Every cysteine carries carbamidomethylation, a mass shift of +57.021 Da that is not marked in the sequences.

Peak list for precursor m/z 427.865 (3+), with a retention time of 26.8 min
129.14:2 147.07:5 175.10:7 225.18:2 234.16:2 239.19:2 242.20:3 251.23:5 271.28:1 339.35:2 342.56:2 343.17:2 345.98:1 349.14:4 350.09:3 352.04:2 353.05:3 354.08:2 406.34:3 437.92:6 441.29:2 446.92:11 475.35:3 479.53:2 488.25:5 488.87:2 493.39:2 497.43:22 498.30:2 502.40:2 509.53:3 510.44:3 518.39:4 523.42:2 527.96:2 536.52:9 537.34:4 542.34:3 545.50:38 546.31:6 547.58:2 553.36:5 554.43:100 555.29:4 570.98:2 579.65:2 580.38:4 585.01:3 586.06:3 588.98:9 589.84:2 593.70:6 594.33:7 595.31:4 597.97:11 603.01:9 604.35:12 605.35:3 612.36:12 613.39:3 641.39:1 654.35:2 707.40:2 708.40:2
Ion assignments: y3+ at 349.14, y4+ at 406.34, y5+ at 553.36, y6+ at 654.35, y8++ at 446.92, y9++ at 497.43, y11++ at 597.97, y11-H2O++ at 588.98, a2+ at 147.07, b11-H2O++ or y10-H2O++ at 545.50, y10++ or b11++ at 554.43
Top hit: SSNTTHTFGSSR
Estimated confidence: confident
PTMs: none; Formula: C51H80N18O21; Intensity explained: 53%; Backbone bonds with an ion: 7 of 11; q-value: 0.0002; Neutral mass: 1280.573 Da; Order not fixed by the main ion series: S2-N3, T5-H6, S10-R12

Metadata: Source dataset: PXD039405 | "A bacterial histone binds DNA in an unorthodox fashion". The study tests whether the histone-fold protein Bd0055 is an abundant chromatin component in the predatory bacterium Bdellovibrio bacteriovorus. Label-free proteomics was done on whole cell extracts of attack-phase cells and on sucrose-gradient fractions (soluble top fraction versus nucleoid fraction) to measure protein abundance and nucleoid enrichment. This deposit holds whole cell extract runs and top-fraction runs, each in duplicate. Recorded for this sample: organism: Bdellovibrio bacteriovorus; material: cells; extract: sucrose gradient top fraction (soluble cytosolic proteins); method: LTQ Orbitrap Velos, CID, 120 min stepped gradient. Proteins were cut into peptides with trypsin. Method used for fragmentation: CID. Fragment tolerance: 0.5 m/z.